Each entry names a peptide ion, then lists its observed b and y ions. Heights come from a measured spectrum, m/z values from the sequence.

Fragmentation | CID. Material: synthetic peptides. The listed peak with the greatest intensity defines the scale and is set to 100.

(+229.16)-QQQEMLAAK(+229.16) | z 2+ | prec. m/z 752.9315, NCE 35
pk 358.2288 34 b1
pk 376.2757 46 y1
pk 446.2622 5 y6++
pk 447.3128 58 y2
pk 486.2874 28 b2
pk 518.3500 56 y3
pk 574.3207 1 y8++
pk 614.3459 27 b3
pk 631.4340 36 y4
pk 743.3885 100 b4
pk 762.4745 39 y5
pk 874.4290 49 b5
pk 891.5171 36 y6
pk 987.5131 60 b6
pk 1019.5757 36 y7
pk 1058.5502 67 b7
pk 1129.5873 63 b8
pk 1147.6343 55 y8

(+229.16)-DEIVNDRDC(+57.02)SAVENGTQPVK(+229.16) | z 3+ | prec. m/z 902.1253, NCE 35
pk 286.7021 1 y3++
pk 345.1971 17 b1
pk 376.2757 41 y1
pk 474.2397 23 b2
pk 475.3441 13 y2
pk 536.2852 7 b7++
pk 572.3969 100 y3
pk 587.3238 18 b3
pk 593.7987 41 b8++
pk 636.3615 1 y10++
pk 673.8140 3 b9++
pk 679.8775 1 y11++
pk 686.3922 17 b4
pk 700.4555 8 y4
pk 717.3301 7 b10++
pk 752.8486 20 b11++
pk 759.8928 2 y12++
pk 800.4351 10 b5
pk 801.5032 16 y5
pk 802.3828 37 b12++
pk 817.4063 6 y13++
pk 858.5247 46 y6
pk 866.9041 65 b13++
pk 895.4568 4 y14++
pk 915.4621 51 b6
pk 923.9256 43 b14++
pk 952.9703 15 y15++
pk 972.5676 28 y7
pk 1002.9601 16 b16++
pk 1009.9918 12 y16++
pk 1059.5260 23 y17++
pk 1066.9894 83 b17++
pk 1071.5632 3 b7
pk 1101.6101 12 y8
pk 1116.0680 13 y18++
pk 1165.0500 19 b19++
pk 1180.5894 20 y19++
pk 1186.5901 7 b8
pk 1200.6786 4 y9
pk 1271.7157 3 y10
pk 1346.6208 1 b9
pk 1358.7477 1 y11
pk 1504.6899 4 b11
pk 1518.7783 8 y12
pk 1603.7583 3 b12
pk 1633.8053 3 y13
pk 1732.8009 2 b13
pk 1789.9064 1 y14
pk 1903.8654 1 b15

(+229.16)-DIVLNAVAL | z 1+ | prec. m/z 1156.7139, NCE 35
pk 345.1971 1 b1
pk 458.2812 4 b2
pk 557.3496 9 b3
pk 670.4337 10 b4
pk 784.4766 17 b5
pk 855.5137 33 b6
pk 954.5822 76 b7
pk 1025.6193 100 b8

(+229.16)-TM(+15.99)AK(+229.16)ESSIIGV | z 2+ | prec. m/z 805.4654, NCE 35
pk 518.2991 5 b5++
pk 561.8151 4 b6++
pk 605.3311 24 b7++
pk 640.3601 1 y10++
pk 661.8732 68 b8++
pk 704.3825 7 y7
pk 718.4152 100 b9++
pk 746.9259 35 b10++
pk 1035.5909 1 b5
pk 1061.6404 1 y8
pk 1122.6229 1 b6
pk 1132.6775 2 y9
pk 1279.7129 1 y10
pk 1322.7390 2 b8
pk 1435.8231 1 b9

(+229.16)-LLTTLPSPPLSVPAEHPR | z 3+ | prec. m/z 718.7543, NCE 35
pk 272.1717 3 y2
pk 343.2543 2 b1
pk 353.6852 7 y6++
pk 403.2194 1 y7++
pk 409.2306 5 y3
pk 446.7354 2 y8++
pk 456.3383 1 b2
pk 538.2732 2 y4
pk 551.8038 4 y10++
pk 557.3860 3 b3
pk 600.3302 100 y11++
pk 609.3104 4 y5
pk 643.8462 1 y12++
pk 658.4337 12 b4
pk 692.3726 37 y13++
pk 706.3631 64 y6
pk 748.9146 1 y14++
pk 771.5178 66 b5
pk 805.4315 7 y7
pk 868.5705 1 b6
pk 892.4636 12 y8
pk 906.5043 5 y17++
pk 942.0456 7 b16++
pk 955.6025 73 b7
pk 990.5720 1 b17++
pk 1005.5476 3 y9
pk 1102.6003 15 y10
pk 1199.6531 6 y11
pk 1286.6852 2 y12
pk 1383.7379 2 y13
pk 1448.8926 3 b12

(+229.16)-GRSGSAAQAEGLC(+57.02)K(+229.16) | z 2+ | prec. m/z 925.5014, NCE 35
pk 376.2757 16 y1
pk 443.2928 8 b2
pk 508.2777 1 b9++
pk 530.3248 3 b3
pk 536.3064 24 y2
pk 572.7991 5 b10++
pk 587.3463 3 b4
pk 588.8159 1 y9++
pk 601.3098 6 b11++
pk 632.3318 3 y10++
pk 649.3904 6 y3
pk 657.8518 8 b12++
pk 660.8426 1 y11++
pk 674.3783 3 b5
pk 704.3586 3 y12++
pk 706.4119 100 y4
pk 737.8671 6 b13++
pk 745.4154 8 b6
pk 782.4092 3 y13++
pk 816.4525 19 b7
pk 835.4545 24 y5
pk 906.4916 27 y6
pk 944.5111 15 b8
pk 1015.5482 13 b9
pk 1034.5502 10 y7
pk 1105.5873 15 y8
pk 1144.5908 76 b10
pk 1176.6244 9 y9
pk 1201.6123 8 b11
pk 1263.6565 4 y10
pk 1314.6963 15 b12
pk 1320.6779 10 y11
pk 1407.7100 15 y12
pk 1474.7271 6 b13

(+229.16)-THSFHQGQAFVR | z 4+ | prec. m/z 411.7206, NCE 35
pk 175.1190 6 y1
pk 211.1315 2 y3++
pk 234.6420 6 b2++
pk 246.6501 3 y4++
pk 274.1874 13 y2
pk 278.1581 3 b3++
pk 280.4836 2 b5+++
pk 310.6794 2 y5++
pk 323.1698 9 b6+++
pk 331.2179 3 b1
pk 342.1769 11 b7+++
pk 351.6923 2 b4++
pk 363.8578 1 y9+++
pk 384.8631 43 b8+++
pk 392.8685 6 y10+++
pk 403.2194 100 y7++
pk 420.2217 9 b5++
pk 421.2558 24 y3
pk 438.5548 3 y11+++
pk 457.5649 1 b10+++
pk 468.2768 6 b2
pk 471.7488 12 y8++
pk 484.2510 9 b6++
pk 490.5878 2 b11+++
pk 492.2929 30 y4
pk 512.7617 8 b7++
pk 545.2831 3 y9++
pk 555.3088 2 b3
pk 576.7910 16 b8++
pk 588.7991 13 y10++
pk 612.3096 8 b9++
pk 620.3515 5 y5
pk 677.3729 4 y6
pk 685.8438 2 b10++
pk 702.3773 4 b4

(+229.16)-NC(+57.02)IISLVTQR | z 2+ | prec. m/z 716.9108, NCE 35
pk 303.1775 4 y2
pk 344.2131 30 b1
pk 352.2085 4 y6++
pk 404.2252 15 y3
pk 503.2936 25 y4
pk 504.2438 61 b2
pk 545.3079 2 y9++
pk 616.3777 20 y5
pk 617.3278 75 b3
pk 703.4097 56 y6
pk 730.4119 53 b4
pk 816.4938 75 y7
pk 817.4440 59 b5
pk 929.5778 37 y8
pk 930.5280 66 b6
pk 1029.5964 100 b7
pk 1089.6085 50 y9
pk 1130.6440 22 b8
pk 1258.7026 22 b9

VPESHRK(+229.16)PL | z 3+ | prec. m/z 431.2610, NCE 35
pk 197.1284 3 b2
pk 229.1547 3 y2
pk 353.6852 37 b6++
pk 371.7605 7 y4++
pk 413.2031 37 b4
pk 483.8059 17 y6++
pk 532.3141 13 b7++
pk 548.3273 60 y7++
pk 596.8536 100 y8++
pk 706.3631 17 b6

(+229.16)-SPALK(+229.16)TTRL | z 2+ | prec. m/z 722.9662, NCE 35
pk 288.2030 2 y2
pk 317.2022 28 b1
pk 389.2507 2 y3
pk 478.3207 6 b5++
pk 480.8238 2 y6++
pk 485.2921 5 b3
pk 490.2984 7 y4
pk 516.3423 1 y7++
pk 528.8445 3 b6++
pk 564.8687 50 y8++
pk 579.3683 7 b7++
pk 598.3762 5 b4
pk 657.4189 100 b8++
pk 847.5563 7 y5
pk 955.6341 7 b5
pk 960.6403 5 y6
pk 1031.6775 3 y7
pk 1056.6818 2 b6
pk 1128.7302 79 y8
pk 1157.7294 3 b7

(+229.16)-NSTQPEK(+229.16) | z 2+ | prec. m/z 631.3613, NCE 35
pk 344.2131 15 b1
pk 365.7185 1 y4++
pk 376.2757 35 y1
pk 416.2423 13 y5++
pk 431.2452 15 b2
pk 459.7583 3 y6++
pk 505.3183 4 y2
pk 532.2928 17 b3
pk 602.3711 100 y3
pk 660.3514 64 b4
pk 730.4297 10 y4
pk 757.4042 1 b5
pk 831.4774 21 y5
pk 886.4468 26 b6
pk 918.5094 14 y6

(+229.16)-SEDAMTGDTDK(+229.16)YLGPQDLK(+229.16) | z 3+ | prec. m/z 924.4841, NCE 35
pk 317.2022 3 b1
pk 376.2757 15 y1
pk 446.2448 7 b2
pk 489.3598 48 y2
pk 561.2718 47 b3
pk 604.3867 7 y3
pk 632.3089 8 b4
pk 732.4453 4 y4
pk 760.4661 100 y9++
pk 763.3494 16 b5
pk 805.3926 26 b11++
pk 817.9796 5 y10++
pk 829.4981 23 y5
pk 864.3970 8 b6
pk 868.5034 39 y11++
pk 886.5195 68 y6
pk 943.4663 31 b13++
pk 954.5276 10 y13++
pk 971.9771 25 b14++
pk 999.6036 19 y7
pk 1005.0514 12 y14++
pk 1020.5034 3 b15++
pk 1036.4454 40 b8
pk 1070.5717 8 y15++
pk 1084.5327 6 b16++
pk 1106.0902 64 y16++
pk 1137.4932 2 b9
pk 1142.0461 89 b17++
pk 1162.6670 12 y8
pk 1163.6036 15 y17++
pk 1198.5883 12 b18++
pk 1228.1250 3 y18++
pk 1252.5200 47 b10
pk 1519.9248 2 y9
pk 1609.7780 1 b11

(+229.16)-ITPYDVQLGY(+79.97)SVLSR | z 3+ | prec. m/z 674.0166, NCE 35
pk 262.1510 36 y2
pk 343.2543 13 b1
pk 375.2350 21 y3
pk 402.6862 7 y6++
pk 431.1969 13 y7++
pk 444.3019 13 b2
pk 474.3035 24 y4
pk 487.7390 31 y8++
pk 541.3547 11 b3
pk 551.7682 18 y9++
pk 561.3355 63 y5
pk 601.3025 24 y10++
pk 658.8159 58 y11++
pk 704.4180 12 b4
pk 740.3476 5 y12++
pk 788.8740 7 y13++
pk 804.3652 22 y6
pk 819.4450 47 b5
pk 839.3978 4 y14++
pk 861.3866 100 y7
pk 918.5134 24 b6
pk 974.4707 25 y8
pk 1046.5720 34 b7
pk 1102.5293 3 y9
pk 1159.6560 10 b8
pk 1216.6775 1 b9
pk 1459.7072 1 b10

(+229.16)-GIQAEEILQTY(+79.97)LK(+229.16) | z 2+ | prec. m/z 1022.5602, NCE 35
pk 287.1917 4 b1
pk 376.2757 60 y1
pk 400.2757 14 b2
pk 489.3598 27 y2
pk 528.3343 30 b3
pk 537.7935 2 y6++
pk 594.3356 2 y7++
pk 599.3714 19 b4
pk 658.8569 5 y8++
pk 723.3782 6 y9++
pk 728.4140 36 b5
pk 732.3895 32 y3
pk 758.8967 2 y10++
pk 822.9260 1 y11++
pk 833.4371 49 y4
pk 857.4566 81 b6
pk 879.4680 10 y12++
pk 961.4957 20 y5
pk 970.5406 100 b7
pk 1074.5798 60 y6
pk 1083.6248 71 b8
pk 1187.6638 38 y7
pk 1211.6833 46 b9
pk 1312.7310 16 b10
pk 1316.7064 9 y8
pk 1445.7490 6 y9
pk 1516.7861 19 y10
pk 1555.7606 12 b11
pk 1644.8447 2 y11
pk 1668.8447 25 b12
pk 1757.9288 2 y12